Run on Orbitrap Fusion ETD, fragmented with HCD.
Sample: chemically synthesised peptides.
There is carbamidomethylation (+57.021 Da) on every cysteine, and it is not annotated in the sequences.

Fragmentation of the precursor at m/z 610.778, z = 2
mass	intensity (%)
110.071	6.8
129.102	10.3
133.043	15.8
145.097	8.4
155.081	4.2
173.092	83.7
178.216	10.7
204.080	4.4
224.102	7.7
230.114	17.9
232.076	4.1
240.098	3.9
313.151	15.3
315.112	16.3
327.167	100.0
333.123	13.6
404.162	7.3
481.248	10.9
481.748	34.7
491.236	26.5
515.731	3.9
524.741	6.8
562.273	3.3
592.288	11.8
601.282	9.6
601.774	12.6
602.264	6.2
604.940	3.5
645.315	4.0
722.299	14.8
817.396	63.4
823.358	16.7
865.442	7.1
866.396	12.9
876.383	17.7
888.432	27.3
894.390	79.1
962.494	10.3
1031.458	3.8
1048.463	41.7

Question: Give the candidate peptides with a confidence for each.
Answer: ATCAPQHGAPGPG [very strong]

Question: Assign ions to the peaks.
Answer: 110.071 is imm. H, 133.043 is imm. C(cam), 145.097 is a2, 155.081 is b2-H2O, 173.092 is b2, 204.080 is internal CA-CO, 230.114 is y3, 232.076 is internal CA, 315.112 is b3-H2O, 327.167 is y4, 333.123 is b3, 404.162 is b4, 491.236 is internal PQHGA, 515.731 is b11-H2O++, 524.741 is b11++, 592.288 is y7, 601.774 is p-H2O++, 602.264 is p-NH3++, 817.396 is y9, 823.358 is b8, 866.396 is a9, 876.383 is b9-H2O, 888.432 is y10, 894.390 is b9, 1048.463 is b11